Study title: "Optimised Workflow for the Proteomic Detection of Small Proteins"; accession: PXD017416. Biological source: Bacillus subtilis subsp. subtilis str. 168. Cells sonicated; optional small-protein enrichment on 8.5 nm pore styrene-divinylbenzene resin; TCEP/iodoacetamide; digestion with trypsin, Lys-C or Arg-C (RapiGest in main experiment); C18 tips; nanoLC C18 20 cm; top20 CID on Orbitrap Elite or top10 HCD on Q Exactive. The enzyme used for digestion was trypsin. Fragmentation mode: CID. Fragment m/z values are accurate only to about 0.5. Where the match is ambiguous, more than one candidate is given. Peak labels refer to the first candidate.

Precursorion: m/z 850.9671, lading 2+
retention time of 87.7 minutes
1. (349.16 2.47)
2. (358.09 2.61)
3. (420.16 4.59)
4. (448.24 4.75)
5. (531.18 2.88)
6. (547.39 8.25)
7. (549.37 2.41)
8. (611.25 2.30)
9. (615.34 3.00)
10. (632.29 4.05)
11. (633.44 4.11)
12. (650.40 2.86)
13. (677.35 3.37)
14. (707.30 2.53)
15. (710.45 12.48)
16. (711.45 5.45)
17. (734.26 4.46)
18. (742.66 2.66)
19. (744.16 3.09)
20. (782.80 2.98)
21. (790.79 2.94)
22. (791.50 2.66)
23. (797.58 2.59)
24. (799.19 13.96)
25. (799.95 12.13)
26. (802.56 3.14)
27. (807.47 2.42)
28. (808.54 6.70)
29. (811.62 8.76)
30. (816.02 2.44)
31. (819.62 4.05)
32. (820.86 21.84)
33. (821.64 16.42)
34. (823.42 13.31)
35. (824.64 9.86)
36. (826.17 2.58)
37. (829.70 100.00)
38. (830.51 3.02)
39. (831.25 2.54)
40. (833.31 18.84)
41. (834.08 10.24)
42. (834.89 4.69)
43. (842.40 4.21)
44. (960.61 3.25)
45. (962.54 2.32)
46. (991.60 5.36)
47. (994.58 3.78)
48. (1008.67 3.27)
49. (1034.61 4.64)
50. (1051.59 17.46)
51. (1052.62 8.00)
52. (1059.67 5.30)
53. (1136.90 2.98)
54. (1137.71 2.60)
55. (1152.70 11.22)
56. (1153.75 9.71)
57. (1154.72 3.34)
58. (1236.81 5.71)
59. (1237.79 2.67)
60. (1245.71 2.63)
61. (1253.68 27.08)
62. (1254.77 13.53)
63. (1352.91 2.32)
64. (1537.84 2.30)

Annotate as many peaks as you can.
mz,ion
349.16,b3+
420.16,a4+
448.24,b4+
547.39,y5+
549.37,b5+
632.29,b6-H2O+
633.44,b6-NH3+
650.40,b6+
707.30,b7+
710.45,y6+
711.45,y6+ iso1
823.42,y7+
991.60,b9+
994.58,y8+
1034.61,y9-NH3+
1051.59,y9+
1052.62,y9+ iso1
1152.70,y10+
1153.75,y10+ iso1
1236.81,y11-NH3+
1237.79,y11-NH3+ iso1
1253.68,y11+
1254.77,y11+ iso1
1352.91,y12+
1537.84,b14-NH3+

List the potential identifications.
FSNVTTGK[Carbamyl]IYSTVLK 0.90

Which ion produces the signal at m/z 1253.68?
m/z 1253.68 is y11+: the last 11 residues (TTGKIYSTVLK), charge 1+.

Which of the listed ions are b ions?
b3, b4, b5, b6, b7 and b9.

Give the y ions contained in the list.
y5, y6, y7, y8, y9, y10, y11 and y12.